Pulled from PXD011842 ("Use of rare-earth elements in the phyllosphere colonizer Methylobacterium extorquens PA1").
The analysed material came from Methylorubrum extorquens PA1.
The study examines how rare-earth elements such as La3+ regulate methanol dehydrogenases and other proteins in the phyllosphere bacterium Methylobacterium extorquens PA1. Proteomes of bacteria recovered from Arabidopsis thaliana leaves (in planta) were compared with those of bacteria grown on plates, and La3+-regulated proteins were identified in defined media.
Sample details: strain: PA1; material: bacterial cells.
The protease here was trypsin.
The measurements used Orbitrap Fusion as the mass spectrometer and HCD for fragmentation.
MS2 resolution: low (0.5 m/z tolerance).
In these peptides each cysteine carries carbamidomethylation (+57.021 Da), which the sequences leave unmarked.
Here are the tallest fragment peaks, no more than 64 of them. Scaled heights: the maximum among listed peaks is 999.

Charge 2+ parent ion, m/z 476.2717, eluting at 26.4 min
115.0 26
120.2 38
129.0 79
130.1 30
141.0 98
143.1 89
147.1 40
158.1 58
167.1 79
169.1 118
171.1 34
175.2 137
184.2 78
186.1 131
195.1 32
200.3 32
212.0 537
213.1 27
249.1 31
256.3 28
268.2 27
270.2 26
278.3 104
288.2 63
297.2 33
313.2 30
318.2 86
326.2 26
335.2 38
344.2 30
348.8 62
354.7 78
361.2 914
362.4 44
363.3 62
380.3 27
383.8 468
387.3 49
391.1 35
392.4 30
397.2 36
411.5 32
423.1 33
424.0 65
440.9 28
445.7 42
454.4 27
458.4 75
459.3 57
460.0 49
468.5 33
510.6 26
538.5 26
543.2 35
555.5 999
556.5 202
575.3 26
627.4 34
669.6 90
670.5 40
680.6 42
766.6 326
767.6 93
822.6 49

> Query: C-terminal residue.
Arginine (R)

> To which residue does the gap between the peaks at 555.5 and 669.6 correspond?
The peaks are 114.1 apart, matching asparagine (N) with residue mass 114.0.

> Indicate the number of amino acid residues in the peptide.
Number of residues: 9.

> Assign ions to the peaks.
175.2,y1 +R
288.2,y2 +I
387.3,y3 +V
458.4,y4 +A
555.5,y5 +P
278.3,y5^2
669.6,y6 +N
766.6,y7 +P
383.8,y7^2
186.1,b2 +AN
397.2,b4 +PN
270.2,y2-H2O
169.1,b2-NH3
380.3,b4-NH3
556.5,y5 M+1
670.5,y6 M+1
767.6,y7 M+1

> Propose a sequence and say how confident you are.
ANPNPAVIR
Match confidence: very high, 99%

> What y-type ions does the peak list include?
y1, y2, y3, y4, y5, y6 and y7.

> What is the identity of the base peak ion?
The ion at m/z 555.5 is y5, corresponding to the last 5 residues (PAVIR), charge 1+.

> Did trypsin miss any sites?
The peptide contains none.

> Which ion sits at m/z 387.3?
m/z 387.3 represents y3, namely the last 3 residues (VIR), charge 1+.